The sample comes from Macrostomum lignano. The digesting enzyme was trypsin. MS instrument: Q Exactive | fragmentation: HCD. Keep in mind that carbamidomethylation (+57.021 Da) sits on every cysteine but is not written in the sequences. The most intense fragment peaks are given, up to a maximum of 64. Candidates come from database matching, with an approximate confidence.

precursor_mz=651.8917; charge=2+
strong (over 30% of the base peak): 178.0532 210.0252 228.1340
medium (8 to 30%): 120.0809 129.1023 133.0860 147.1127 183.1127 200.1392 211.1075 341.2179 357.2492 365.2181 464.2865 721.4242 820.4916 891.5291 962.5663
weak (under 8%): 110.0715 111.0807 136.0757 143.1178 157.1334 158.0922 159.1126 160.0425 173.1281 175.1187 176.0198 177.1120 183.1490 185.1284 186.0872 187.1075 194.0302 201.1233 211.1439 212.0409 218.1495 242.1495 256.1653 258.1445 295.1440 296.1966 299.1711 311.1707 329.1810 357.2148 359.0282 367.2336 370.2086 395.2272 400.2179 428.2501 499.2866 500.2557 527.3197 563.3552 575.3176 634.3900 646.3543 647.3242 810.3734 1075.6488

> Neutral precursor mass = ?
With 1.00728 as the proton mass, (m/z − 1.00728) × 2 = 1301.769 Da.

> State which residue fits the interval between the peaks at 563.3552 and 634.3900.
The gap comes to 71.0348. The residue that fits is alanine (A), residue mass 71.0371.

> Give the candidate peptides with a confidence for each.
LNIAAVSAVVFAK (0.99)

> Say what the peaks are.
147.1127 (y1), 218.1495 (y2), 365.2181 (y3), 464.2865 (y4), 563.3552 (y5), 634.3900 (y6), 721.4242 (y7), 820.4916 (y8), 891.5291 (y9), 962.5663 (y10), 1075.6488 (y11), 228.1340 (b2), 341.2179 (b3), 129.1023 (y1-H2O), 201.1233 (y2-NH3), 211.1075 (b2-NH3), 395.2272 (b4-NH3), 200.1392 (a2), 157.1334 (int(IA-CO)), 159.1126 (int(VS-CO)), 185.1284 (int(IA)), 187.1075 (int(VS)), 242.1495 (int(AAV)), 256.1653 (int(IAA)), 258.1445 (int(AVS)), 299.1711 (int(NIA)), 329.1810 (int(AAVS)), 357.2148 (int(VSAV)), 370.2086 (int(NIAA)), 120.0809 (imm(F))

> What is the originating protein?
Propionyl-CoA carboxylase alpha chain, mitochondrial (A0A1I8GL11), residues 1929 to 1941 (not unique: other genes encoding it, 5).

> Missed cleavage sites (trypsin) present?
No missed cleavages.

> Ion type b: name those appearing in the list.
b2 and b3.